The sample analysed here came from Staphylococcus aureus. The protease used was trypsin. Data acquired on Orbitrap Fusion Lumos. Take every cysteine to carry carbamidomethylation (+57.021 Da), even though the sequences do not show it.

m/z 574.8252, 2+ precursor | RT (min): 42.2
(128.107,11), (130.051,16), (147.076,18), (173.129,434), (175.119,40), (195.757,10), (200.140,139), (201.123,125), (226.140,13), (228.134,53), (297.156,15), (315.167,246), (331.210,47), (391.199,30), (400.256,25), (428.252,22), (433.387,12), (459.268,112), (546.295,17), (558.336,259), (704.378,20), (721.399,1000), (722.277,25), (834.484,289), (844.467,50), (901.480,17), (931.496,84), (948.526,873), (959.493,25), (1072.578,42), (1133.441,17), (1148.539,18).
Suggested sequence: SINIYVQGVR (0.99)
PTMs: none | Elemental formula: C51H85N15O15 | Theoretical neutral mass: 1147.6350 Da | Precursor mass error: +0.8 ppm | Matched intensity: 93% | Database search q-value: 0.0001 | Specificity: one end was not made by the enzyme
Identified fragments: 173.129 is a2, 175.119 is y1, 200.140 is int IN-CO, 201.123 is b2, 228.134 is int IN, 297.156 is b3-H2O, 315.167 is b3, 331.210 is y3, 391.199 is int NIY, 400.256 is a4, 428.252 is b4, 459.268 is y4, 558.336 is y5, 704.378 is y6-NH3, 721.399 is y6, 834.484 is y7, 931.496 is y8-NH3, 948.526 is y8